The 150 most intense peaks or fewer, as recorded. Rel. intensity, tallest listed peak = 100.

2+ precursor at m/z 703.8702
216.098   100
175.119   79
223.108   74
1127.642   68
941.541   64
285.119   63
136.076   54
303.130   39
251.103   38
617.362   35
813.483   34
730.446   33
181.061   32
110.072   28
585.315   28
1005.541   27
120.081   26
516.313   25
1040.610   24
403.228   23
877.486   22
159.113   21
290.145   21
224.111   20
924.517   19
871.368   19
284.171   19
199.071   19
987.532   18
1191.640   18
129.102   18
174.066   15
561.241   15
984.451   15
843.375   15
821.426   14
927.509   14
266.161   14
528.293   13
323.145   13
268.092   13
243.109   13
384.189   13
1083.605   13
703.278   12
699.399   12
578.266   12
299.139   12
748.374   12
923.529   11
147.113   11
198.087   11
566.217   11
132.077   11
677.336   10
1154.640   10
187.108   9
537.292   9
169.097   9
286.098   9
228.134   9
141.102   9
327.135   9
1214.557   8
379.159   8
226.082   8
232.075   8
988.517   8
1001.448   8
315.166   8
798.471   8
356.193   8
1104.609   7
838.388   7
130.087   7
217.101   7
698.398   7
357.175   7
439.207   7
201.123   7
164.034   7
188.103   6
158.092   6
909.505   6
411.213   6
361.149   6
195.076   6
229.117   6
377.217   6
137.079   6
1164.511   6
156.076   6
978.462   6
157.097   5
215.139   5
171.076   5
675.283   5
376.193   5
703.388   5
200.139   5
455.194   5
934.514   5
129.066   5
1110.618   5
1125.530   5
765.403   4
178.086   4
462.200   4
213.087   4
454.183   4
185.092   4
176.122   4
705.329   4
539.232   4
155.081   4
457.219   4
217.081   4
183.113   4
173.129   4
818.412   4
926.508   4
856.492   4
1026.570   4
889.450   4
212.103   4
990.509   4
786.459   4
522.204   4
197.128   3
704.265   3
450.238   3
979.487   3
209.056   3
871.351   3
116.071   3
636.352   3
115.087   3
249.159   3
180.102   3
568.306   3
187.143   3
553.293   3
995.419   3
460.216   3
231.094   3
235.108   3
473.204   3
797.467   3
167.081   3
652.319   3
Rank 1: SQSVQM[Oxidation]LTLLDR
Confidence: high
Modifications: oxidation on M6; Theoretical neutral mass: 1405.7235 Da; Error: +1.7 ppm; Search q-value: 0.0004; Order not shown by the fragments: S1-Q2
Fragment assignments:
- 158.092: y1-NH3
- 175.119: y1
- 176.122: y1 iso1
- 188.103: a2
- 198.087: b2-H2O
- 199.071: b2-NH3
- 216.098: b2
- 217.101: b2 iso1
- 285.119: b3-H2O
- 290.145: y2
- 303.130: b3
- 315.166: internal QSV
- 384.189: b4-H2O
- 403.228: y3
- 462.200: internal SVQM[Oxidation]
- 516.313: y4
- 617.362: y5
- 730.446: y6
- 813.483: y7-CH4SO
- 877.486: y7
- 941.541: y8-CH4SO
- 987.532: y8-H2O
- 988.517: y8-NH3
- 1005.541: y8
- 1040.610: y9-CH4SO
- 1104.609: y9
- 1127.642: y10-CH4SO
- 1191.640: y10

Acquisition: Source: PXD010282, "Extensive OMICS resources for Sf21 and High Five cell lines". Species in the dataset: Spodoptera frugiperda and Trichoplusia ni. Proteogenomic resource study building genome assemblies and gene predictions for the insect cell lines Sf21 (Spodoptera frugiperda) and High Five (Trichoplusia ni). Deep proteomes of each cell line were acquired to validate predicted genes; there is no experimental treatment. Protease: trypsin. Peaks come from MaxQuant's processed lists, in which most multiply charged fragments are given as 1+.